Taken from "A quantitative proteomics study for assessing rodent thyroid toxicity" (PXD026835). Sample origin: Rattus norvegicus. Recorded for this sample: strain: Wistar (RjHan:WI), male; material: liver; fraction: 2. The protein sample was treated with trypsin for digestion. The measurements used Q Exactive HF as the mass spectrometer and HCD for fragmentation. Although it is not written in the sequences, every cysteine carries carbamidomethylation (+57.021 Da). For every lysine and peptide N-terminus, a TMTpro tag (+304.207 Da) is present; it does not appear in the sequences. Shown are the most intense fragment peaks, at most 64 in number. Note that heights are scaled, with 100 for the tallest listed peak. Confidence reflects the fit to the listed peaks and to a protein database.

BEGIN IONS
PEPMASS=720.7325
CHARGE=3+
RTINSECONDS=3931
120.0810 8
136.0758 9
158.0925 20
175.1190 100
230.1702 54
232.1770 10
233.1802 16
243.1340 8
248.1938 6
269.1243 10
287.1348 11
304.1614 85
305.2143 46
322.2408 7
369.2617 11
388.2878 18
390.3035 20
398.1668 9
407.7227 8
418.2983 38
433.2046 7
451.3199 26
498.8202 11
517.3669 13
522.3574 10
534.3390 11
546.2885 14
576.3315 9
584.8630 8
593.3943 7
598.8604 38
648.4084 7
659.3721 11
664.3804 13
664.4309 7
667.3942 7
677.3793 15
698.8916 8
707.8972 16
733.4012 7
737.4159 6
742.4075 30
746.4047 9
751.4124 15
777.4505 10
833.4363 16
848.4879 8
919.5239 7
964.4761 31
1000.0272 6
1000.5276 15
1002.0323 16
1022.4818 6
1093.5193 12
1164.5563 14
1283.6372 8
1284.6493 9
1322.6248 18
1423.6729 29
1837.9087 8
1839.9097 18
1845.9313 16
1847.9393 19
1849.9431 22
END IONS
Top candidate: KTGTAEMSSILEER (0.99)
Mods: only the fixed ones
Monoisotopic mass: 2159.1753 Da
Precursor error: +0.2 ppm
Bonds covered: 12 of 13
Neutral mass: 2159.176 Da
Peptide ends: one end was not made by the enzyme
Order not fixed by the main ion series: G3-T4
Matched peaks: 158.0925 -> y1-NH3 | 175.1190 -> y1 | 243.1340 -> internal LE | 287.1348 -> y2-NH3 | 304.1614 -> y2 | 305.2143 -> intact tag | 369.2617 -> b1^2+ | 433.2046 -> y3 | 498.8202 -> b4^2+ | 534.3390 -> b5^2+ | 546.2885 -> y4 | 598.8604 -> b6^2+ | 659.3721 -> y5 | 664.3804 -> b7^2+ | 698.8916 -> b8-H2O^2+ | 707.8972 -> b8^2+ | 742.4075 -> b9-H2O^2+ | 746.4047 -> y6 | 751.4124 -> b9^2+ | 833.4363 -> y7 | 964.4761 -> y8 | 1093.5193 -> y9 | 1164.5563 -> y10 | 1322.6248 -> y12 | 1423.6729 -> y13